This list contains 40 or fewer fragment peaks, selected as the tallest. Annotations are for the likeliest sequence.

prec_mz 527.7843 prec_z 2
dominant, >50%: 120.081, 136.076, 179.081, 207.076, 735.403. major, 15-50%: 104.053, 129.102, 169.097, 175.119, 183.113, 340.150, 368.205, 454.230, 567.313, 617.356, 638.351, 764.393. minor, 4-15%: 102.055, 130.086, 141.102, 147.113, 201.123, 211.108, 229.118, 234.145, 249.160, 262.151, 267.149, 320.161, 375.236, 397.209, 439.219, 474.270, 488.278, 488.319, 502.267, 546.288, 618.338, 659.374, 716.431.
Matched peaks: 129.102 y1-H2O | 130.086 y1-NH3 | 136.076 imm Y | 141.102 PA-CO internal | 147.113 y1 | 169.097 PA internal | 179.081 a1 | 207.076 b1 | 234.145 y2 | 320.161 b2 | 368.205 y7^2 | 397.209 y3 | 454.230 y4 | 502.267 PALGY internal | 567.313 y5 | 638.351 y6 | 735.403 y7
Rank 1: (carb)-YLPALGYSK, confident
Calculated mass: 1053.5495 Da
Error: +4.3 ppm
Explained intensity: 58%
From protein: Tyrosine--tRNA ligase, cytoplasmic (YARS1, P54577)
Position in protein: 198-206
Taxon: Homo sapiens
Residues whose order the peaks leave open: none

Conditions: The sample is from Homo sapiens. Sample conditions: material: cell line; strain: KURAMOCHI. Enzyme used for proteolysis: trypsin. Fragmentation technique: HCD.